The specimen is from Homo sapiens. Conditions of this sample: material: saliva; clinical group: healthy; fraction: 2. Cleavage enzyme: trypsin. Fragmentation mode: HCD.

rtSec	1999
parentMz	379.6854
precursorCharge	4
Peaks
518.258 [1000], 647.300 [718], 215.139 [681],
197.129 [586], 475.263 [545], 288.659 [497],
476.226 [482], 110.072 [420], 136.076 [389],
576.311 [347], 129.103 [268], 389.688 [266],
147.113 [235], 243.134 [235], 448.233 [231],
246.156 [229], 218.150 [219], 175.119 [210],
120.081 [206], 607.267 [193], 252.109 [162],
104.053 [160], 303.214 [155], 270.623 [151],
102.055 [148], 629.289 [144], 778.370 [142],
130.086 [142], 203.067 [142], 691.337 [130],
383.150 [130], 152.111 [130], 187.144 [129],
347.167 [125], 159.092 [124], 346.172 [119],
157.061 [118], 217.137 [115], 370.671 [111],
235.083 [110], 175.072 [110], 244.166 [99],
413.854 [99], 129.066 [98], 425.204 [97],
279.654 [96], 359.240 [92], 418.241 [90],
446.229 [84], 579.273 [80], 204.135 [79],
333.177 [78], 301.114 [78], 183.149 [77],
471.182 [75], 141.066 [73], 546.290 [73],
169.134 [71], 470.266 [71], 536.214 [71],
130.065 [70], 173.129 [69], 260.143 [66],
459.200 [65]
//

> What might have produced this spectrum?
ELNHMLSDTGN[Deamidated]RK - 99%

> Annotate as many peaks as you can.
147.113: y1 +K | 303.214: y2 +R | 152.111: y2++ | 418.241: y3 +N[Deamidated] | 475.263: y4 +G | 159.092: y4+++ | 576.311: y5 +T | 288.659: y5++ | 691.337: y6 +D | 346.172: y6++ | 778.370: y7 +S | 389.688: y7++ | 446.229: y8++ +L | 425.204: y11+++ +NHM | 243.134: b2 +EL | 607.267: b11++ | 129.103: y1-H2O | 130.086: y1-NH3 | 279.654: y5-H2O++ | 476.226: b4-H2O | 102.055: a1 | 215.139: a2 | 175.072: int(SD-CO) | 203.067: int(SD) | 252.109: int(NH) | 383.150: int(NHM) | 104.053: imm M | 110.072: imm H